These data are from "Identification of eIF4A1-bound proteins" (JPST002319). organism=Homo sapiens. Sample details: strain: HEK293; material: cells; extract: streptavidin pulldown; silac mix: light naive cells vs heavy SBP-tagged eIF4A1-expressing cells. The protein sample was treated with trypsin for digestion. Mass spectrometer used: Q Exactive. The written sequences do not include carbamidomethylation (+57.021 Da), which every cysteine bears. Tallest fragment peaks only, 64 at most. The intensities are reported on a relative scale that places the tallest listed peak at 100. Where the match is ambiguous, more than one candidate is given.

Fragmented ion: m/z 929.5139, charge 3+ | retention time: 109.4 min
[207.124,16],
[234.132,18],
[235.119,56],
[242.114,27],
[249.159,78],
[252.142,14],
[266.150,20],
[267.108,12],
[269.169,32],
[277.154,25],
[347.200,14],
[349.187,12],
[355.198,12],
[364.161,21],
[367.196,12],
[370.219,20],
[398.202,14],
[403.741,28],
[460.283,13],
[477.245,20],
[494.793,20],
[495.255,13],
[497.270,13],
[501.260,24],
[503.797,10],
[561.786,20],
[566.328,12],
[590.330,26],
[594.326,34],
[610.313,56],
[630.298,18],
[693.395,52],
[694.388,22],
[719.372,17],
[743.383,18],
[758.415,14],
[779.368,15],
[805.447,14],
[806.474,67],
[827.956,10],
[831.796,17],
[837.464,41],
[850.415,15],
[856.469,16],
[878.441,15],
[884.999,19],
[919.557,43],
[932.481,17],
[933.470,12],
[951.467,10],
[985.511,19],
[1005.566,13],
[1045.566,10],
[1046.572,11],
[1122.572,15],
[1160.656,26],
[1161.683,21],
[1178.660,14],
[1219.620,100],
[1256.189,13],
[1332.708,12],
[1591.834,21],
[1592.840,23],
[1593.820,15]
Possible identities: {"YLPPATQVVLISATLPHEILEMTNK[+8.0142]": 0.99}
PTMs: a heavy SILAC label on K25
Formula: C121[13C]6H208N28[15N]2O37S
Theoretical neutral mass: 2785.5179 Da
Error: +0.7 ppm
Share of listed intensity explained: 51%
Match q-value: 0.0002
Protein match: Eukaryotic initiation factor 4A-III (EIF4A3, P38919)
Residues: 207-231
Organism: Homo sapiens
Residues whose order the peaks leave open: Y1-L2, P3-I11, S12-T14, N24-K25
Labelled peaks:
- y10, 1219.620
- a2, 249.159
- y10++, 610.313
- y23+++, 837.464
- int(PPATQV), 594.326
- y2, 269.169
- int(PHEIL), 590.330
- b2, 277.154
- y4, 501.260
- y14 isotope, 1592.840
- y14, 1591.834
- int(PHE), 364.161
- y3, 370.219
- y9++, 561.786
- int(LPHE), 477.245
- int(PPA), 266.150
- y8, 985.511
- y6, 743.383
- y5, 630.298
- int(PHEILE), 719.372
- y7, 856.469
- y9, 1122.572
- int(PATQ), 398.202
- y2-NH3, 252.142
- int(PPATQ), 495.255
- int(PATQV), 497.270
- int(PPAT), 367.196
- y11, 1332.708